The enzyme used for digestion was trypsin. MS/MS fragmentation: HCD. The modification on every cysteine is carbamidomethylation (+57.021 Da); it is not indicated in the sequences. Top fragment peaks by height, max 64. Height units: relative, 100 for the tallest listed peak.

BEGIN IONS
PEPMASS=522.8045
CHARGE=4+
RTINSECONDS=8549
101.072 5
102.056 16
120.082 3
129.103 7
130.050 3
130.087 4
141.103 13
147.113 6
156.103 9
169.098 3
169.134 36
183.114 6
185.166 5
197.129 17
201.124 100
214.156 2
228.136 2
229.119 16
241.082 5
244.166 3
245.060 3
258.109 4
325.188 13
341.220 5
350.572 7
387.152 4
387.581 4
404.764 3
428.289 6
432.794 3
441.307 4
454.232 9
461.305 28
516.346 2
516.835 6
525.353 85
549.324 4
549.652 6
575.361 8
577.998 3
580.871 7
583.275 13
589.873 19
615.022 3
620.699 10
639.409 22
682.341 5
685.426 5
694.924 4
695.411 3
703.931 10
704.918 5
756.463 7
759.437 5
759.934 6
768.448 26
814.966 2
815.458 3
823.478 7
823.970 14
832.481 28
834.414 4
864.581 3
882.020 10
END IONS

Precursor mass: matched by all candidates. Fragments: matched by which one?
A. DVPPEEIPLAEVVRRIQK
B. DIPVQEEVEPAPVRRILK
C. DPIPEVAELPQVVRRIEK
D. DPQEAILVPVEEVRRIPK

B
Matched b and y ions: 1 for A, 13 for B, 2 for C and 2 for D.

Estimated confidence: 0.99
Peak assignments:
| m/z | ion |
|---|---|
| 101.072 | Q immonium |
| 102.056 | E immonium |
| 129.103 | y1-H2O |
| 130.087 | y1-NH3 |
| 141.103 | int(PA-CO) |
| 147.113 | y1 |
| 169.098 | int(PA) |
| 169.134 | int(PV-CO) |
| 197.129 | int(PV) |
| 201.124 | a2 |
| 228.136 | int(VQ) |
| 229.119 | b2 |
| 258.109 | int(QE) |
| 325.188 | int(PVQ) |
| 350.572 | y9^3 |
| 387.152 | int(QEE) |
| 432.794 | y7-NH3^2 |
| 441.307 | y7^2 |
| 454.232 | int(PVQE) |
| 516.835 | y9-NH3^2 |
| 525.353 | y9^2 |
| 580.871 | y10-H2O^2 |
| 583.275 | int(PVQEE) |
| 589.873 | y10^2 |
| 620.699 | y16^3 |
| 639.409 | y11^2 |
| 682.341 | b6 |
| 694.924 | y12-H2O^2 |
| 695.411 | y12-NH3^2 |
| 703.931 | y12^2 |
| 759.934 | y13-NH3^2 |
| 768.448 | y13^2 |
| 823.478 | y14-H2O^2 |
| 823.970 | y14-NH3^2 |
| 832.481 | y14^2 |
| 864.581 | y7-NH3 |
| 882.020 | y15^2 |